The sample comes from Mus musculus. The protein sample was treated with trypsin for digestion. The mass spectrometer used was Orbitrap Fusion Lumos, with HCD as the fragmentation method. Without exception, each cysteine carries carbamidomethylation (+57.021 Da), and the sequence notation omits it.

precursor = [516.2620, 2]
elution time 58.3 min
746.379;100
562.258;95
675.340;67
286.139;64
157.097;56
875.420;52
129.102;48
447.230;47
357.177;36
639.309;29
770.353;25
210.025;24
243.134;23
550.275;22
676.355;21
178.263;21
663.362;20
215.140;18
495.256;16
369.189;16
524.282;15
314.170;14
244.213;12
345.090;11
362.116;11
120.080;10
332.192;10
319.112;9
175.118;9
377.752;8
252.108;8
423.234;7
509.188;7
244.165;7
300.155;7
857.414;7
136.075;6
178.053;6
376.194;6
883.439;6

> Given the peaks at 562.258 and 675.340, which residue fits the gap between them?
The gap comes to 113.082. The residue that fits is leucine or isoleucine (L/I), residue mass 113.084.

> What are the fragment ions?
{"129.102": "a1+", "157.097": "b1+", "175.118": "y1+", "286.139": "b2+", "300.155": "int(ALD)", "314.170": "int(EAL)", "357.177": "b3+", "376.194": "y3+", "447.230": "y4+", "562.258": "y5+", "675.340": "y6+", "746.379": "y7+", "875.420": "y8+"}

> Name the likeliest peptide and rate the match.
[Carbamyl]-LEALDANSR - 90%

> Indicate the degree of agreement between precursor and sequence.
Expected m/z 516.2594; deviation +4.9 ppm.

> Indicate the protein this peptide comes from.
Clathrin light chain A (Clta, O08585), residues 120 to 128.

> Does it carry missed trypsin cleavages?
Missed cleavages: none.

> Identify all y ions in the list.
y1, y3, y4, y5, y6, y7 and y8.